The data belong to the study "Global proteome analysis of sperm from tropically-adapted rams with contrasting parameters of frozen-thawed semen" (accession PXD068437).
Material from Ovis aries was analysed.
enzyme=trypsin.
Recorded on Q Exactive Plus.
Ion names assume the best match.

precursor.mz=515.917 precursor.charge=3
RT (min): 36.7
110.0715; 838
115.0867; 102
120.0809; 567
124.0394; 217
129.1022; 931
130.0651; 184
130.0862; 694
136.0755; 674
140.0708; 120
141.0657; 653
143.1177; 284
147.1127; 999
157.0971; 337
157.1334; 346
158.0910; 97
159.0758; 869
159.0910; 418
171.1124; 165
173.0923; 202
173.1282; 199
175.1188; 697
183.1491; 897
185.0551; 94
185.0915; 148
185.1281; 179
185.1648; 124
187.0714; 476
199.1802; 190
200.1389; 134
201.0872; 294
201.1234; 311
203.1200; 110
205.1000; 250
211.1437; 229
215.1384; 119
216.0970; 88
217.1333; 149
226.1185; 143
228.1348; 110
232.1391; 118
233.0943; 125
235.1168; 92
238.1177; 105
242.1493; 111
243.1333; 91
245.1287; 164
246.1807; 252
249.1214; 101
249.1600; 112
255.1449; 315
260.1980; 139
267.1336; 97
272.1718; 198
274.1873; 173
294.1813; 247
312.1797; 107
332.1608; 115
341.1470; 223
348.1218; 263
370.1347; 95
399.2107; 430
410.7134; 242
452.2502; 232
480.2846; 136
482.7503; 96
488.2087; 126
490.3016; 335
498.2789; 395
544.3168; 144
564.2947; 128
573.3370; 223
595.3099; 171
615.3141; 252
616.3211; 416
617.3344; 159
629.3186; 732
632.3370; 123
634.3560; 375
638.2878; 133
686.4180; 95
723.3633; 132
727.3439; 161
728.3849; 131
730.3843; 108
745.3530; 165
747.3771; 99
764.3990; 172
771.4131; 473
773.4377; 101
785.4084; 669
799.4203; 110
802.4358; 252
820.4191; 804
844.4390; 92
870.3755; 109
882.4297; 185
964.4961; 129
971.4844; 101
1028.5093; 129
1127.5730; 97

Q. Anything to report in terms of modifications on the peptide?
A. None.

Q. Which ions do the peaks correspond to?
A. H immonium at 110.07, F immonium at 120.08, y1-H2O at 129.10, y1-NH3 at 130.09, y1 at 147.11, a2 at 159.08, b2 at 187.07, y2 at 246.18, internal-SPF at 332.16, internal-TMD at 348.12, y4 at 490.30, y10^2 at 564.29, y6-NH3 at 617.33, y6 at 634.36, y7 at 771.41, y10 at 1127.57

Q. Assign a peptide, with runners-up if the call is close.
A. GETMDLQHGSPFVK
Estimated confidence: secure

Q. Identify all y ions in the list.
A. y1, y2, y4, y6, y7 and y10.